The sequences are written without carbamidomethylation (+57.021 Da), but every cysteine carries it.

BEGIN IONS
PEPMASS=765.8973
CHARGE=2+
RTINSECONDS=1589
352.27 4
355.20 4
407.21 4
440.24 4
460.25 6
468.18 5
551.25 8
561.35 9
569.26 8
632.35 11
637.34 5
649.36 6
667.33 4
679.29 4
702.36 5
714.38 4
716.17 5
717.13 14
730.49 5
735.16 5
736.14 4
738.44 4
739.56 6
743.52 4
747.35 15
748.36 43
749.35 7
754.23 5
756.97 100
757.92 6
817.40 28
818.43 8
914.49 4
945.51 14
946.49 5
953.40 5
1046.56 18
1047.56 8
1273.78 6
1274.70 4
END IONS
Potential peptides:
1. QEGGLTQGQATTLAR, 99%
PTMs: none; Formula: C62H107N21O24; Calculated mass: 1529.7798 Da; Intensity explained: 60%; Bond coverage: 7 of 14; Protein match: FHA domain-containing protein (CHLRE_03g152450v5, A0A2K3DVT6); Protein's organism: Chlamydomonas reinhardtii
Fragment assignments: y4 460.25 | y5 561.35 | y6 632.35 | y8 817.40 | y9 945.51 | y10 1046.56 | y13 1273.78 | y13²⁺ 637.34 | b7 714.38 | b4-NH3 355.20 | b5-NH3 468.18 | b6-NH3 569.26 | b10-NH3 953.40 | parent-H2O²⁺ 756.97 | y8 13C 818.43 | y9 13C 946.49 | y10 13C 1047.56 | y13 13C 1274.70

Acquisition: organism=Chlamydomonas reinhardtii. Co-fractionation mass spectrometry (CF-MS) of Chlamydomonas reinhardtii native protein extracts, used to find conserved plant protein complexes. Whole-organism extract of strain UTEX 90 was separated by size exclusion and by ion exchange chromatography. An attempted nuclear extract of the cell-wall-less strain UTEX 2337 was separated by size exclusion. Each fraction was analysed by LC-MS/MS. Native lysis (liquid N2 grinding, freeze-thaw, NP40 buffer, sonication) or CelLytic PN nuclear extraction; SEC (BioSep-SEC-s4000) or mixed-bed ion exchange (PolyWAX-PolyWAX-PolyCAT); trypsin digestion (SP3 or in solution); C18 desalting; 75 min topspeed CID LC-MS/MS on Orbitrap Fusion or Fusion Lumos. Recorded for this sample: run type: fraction series; material: whole cells; fraction: 50. Digestion was done with trypsin. Ion dissociation was performed by CID. Expect fragment mass errors of up to 0.5 m/z.